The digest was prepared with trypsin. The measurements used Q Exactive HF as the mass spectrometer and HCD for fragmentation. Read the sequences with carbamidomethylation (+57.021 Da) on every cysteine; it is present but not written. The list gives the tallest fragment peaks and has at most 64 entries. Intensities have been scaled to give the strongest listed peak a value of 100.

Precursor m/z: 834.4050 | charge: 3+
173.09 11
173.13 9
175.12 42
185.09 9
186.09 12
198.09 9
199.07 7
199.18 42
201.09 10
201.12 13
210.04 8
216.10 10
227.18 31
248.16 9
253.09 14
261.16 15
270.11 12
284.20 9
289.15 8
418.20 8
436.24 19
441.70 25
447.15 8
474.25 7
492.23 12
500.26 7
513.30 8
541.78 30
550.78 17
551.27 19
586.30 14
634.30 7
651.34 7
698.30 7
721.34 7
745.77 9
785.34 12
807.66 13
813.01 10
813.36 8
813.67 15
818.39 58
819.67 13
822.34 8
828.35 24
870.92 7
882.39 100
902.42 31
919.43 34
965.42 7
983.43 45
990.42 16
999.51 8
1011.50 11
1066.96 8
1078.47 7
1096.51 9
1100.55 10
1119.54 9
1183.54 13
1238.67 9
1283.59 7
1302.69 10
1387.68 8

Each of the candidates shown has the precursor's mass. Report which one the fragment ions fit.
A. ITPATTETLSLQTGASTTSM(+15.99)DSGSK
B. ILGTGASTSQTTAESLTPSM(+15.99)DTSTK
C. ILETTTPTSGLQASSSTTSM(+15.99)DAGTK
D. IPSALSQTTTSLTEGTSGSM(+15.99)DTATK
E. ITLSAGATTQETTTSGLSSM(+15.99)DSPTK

Option B. Per candidate, the matched b and y ions number 1 for A, 14 for B, 2 for C, 1 for D and 1 for E.

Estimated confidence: 0.99
Labelled peaks:
198.09  int GTG-H2O
199.18  a2
216.10  int GTG
227.18  b2
248.16  y2
284.20  b3
418.20  int TSQT
436.24  y4
441.70  y8++
447.15  int PSM(+15.99)D
492.23  y9++
513.30  b6
551.27  y5
634.30  y6-CH4SO
698.30  y6
785.34  y7
818.39  y8-CH4SO
882.39  y8
919.43  y9-CH4SO
965.42  y9-H2O
983.43  y9
999.51  b11-H2O
1096.51  y10
1100.55  b12-H2O
1183.54  y11
1387.68  b15-H2O